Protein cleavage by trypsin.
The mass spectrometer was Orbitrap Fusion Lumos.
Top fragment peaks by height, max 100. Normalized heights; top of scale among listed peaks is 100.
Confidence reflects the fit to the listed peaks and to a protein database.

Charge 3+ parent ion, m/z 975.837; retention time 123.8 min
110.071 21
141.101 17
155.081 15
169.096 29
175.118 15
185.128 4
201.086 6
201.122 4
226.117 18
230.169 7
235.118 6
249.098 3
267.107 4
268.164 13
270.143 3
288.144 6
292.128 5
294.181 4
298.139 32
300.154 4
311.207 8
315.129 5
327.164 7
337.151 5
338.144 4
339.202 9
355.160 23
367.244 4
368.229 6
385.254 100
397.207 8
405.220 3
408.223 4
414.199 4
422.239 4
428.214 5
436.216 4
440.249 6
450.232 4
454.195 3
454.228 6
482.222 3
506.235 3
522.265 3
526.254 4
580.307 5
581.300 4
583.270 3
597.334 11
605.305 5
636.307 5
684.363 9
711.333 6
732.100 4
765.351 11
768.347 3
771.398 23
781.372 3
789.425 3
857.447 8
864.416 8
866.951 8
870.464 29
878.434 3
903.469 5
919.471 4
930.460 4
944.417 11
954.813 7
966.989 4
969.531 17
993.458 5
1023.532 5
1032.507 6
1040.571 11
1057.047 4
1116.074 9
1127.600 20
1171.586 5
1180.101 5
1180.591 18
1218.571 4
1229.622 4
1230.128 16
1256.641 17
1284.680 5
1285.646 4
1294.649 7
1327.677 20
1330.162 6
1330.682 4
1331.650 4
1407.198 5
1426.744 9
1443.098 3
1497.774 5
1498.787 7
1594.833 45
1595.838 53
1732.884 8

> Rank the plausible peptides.
IGPAEVENALAEHPAVAESAVVSSPDPIR - very high, 99%

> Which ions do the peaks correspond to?
110.071,immonium H
141.101,internal-PA-CO
155.081,internal-GP
169.096,internal-PA
175.118,y1
185.128,internal-AL
201.086,internal-AE
226.117,internal-GPA
235.118,internal-HP
249.098,internal-EH-H2O
267.107,internal-EH
268.164,b3
298.139,internal-PAE
300.154,internal-AEV
311.207,a4
315.129,internal-ENA
338.144,internal-AEH
339.202,b4
355.160,internal-GPAE
367.244,y3-H2O
368.229,y3-NH3
385.254,y3
397.207,internal-PAEV
405.220,internal-HPAV
414.199,internal-VENA
428.214,internal-ENAL
450.232,b5-H2O
580.307,y5-NH3
597.334,y5
684.363,y6
771.398,y7
857.447,y17-H2O 2+
870.464,y8
969.531,y9
1023.532,y10-NH3
1040.571,y10
1127.600,y11
1171.586,y23-NH3 2+
1180.101,y23 2+
1229.622,y24 2+
1256.641,y12
1327.677,y13
1331.650,b13
1426.744,y14
1497.774,y15
1498.787,y15 iso1
1594.833,y16
1595.838,y16 iso1

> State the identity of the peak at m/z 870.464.
That's y8 at m/z 870.464, in other words the last 8 residues (VSSPDPIR), charge 1+.